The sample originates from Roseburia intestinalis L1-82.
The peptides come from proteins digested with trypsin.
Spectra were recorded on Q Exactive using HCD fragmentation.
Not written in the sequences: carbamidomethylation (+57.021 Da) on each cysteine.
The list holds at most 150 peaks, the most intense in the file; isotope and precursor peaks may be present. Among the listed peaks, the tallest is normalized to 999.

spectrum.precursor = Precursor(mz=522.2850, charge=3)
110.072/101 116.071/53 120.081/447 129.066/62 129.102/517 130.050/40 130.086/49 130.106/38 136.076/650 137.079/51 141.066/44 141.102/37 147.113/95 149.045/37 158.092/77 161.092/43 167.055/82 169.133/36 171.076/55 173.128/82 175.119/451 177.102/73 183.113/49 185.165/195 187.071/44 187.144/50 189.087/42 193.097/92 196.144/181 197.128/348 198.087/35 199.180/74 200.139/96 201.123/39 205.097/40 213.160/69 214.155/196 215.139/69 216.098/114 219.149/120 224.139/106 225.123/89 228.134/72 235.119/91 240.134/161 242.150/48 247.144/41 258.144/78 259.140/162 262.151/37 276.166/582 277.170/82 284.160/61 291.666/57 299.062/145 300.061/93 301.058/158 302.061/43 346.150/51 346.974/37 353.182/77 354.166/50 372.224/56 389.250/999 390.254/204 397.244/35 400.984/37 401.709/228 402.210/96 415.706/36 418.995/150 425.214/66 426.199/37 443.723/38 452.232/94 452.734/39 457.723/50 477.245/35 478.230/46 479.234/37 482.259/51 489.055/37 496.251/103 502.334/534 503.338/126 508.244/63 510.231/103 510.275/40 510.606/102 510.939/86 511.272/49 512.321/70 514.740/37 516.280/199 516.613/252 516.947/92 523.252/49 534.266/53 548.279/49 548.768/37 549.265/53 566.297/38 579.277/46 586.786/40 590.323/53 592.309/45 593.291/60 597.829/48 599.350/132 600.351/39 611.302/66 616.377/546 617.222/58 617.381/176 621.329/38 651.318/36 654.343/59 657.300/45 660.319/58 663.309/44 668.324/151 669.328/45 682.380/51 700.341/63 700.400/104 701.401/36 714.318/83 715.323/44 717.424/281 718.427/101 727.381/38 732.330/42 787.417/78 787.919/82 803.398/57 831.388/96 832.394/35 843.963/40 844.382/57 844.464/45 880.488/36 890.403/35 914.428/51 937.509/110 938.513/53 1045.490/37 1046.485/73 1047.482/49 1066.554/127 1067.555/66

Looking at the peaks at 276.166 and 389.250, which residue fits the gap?
For a gap of 113.084, the match is leucine or isoleucine (L/I), with residue mass 113.084.

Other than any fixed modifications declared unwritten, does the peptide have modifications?
No, none to report.

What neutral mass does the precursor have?
The expression (m/z − 1.00728) × 3 evaluates to 1563.833 Da.

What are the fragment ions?
175.119 y1 +R, 276.166 y2 +T, 389.250 y3 +I, 502.334 y4 +I, 616.377 y5 +N, 717.424 y6 +T, 880.488 y7 +Y, 937.509 y8 +G, 1066.554 y9 +E, 597.829 y10++ +K, 242.150 b2 +QL, 158.092 y1-NH3, 259.140 y2-NH3, 372.224 y3-NH3, 599.350 y5-NH3, 700.400 y6-NH3, 224.139 b2-H2O, 225.123 b2-NH3, 353.182 b3-H2O, 354.166 b3-NH3, 482.259 b4-NH3, 611.302 b5-NH3, 668.324 b6-NH3, 831.388 b7-NH3, 415.706 b7-H2O++, 1045.490 b9-H2O, 1046.485 b9-NH3, 214.155 a2, 516.280 precursor-H2O+++, 187.071 int EG, 187.144 int IT-CO, 197.128 int IT-H2O, 198.087 int TN-H2O, 200.139 int NI-CO, 215.139 int IT, 216.098 int TN, 228.134 int NI, 240.134 int EK-H2O, 258.144 int EK, 478.230 int KEGY, 136.076 immonium Y, 137.079 immonium Y M+1, 277.170 y2 M+1, 390.254 y3 M+1, 503.338 y4 M+1, 516.613 precursor-H2O+++ M+1, 516.947 precursor-H2O+++ M+2, 600.351 y5-NH3 M+1, 617.381 y5 M+1, 669.328 b6-NH3 M+1, 701.401 y6-NH3 M+1, 718.427 y6 M+1, 832.394 b7-NH3 M+1, 938.513 y8 M+1, 1047.482 b9-NH3 M+1, 1067.555 y9 M+1

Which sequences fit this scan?
1. QLEKEGYTNIITR | 99%

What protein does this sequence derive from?
GDP-L-fucose synthase (fcl, C7G786), residues 28 to 40.

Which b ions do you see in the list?
b2.

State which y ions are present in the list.
y1, y2, y3, y4, y5, y6, y7, y8, y9 and y10.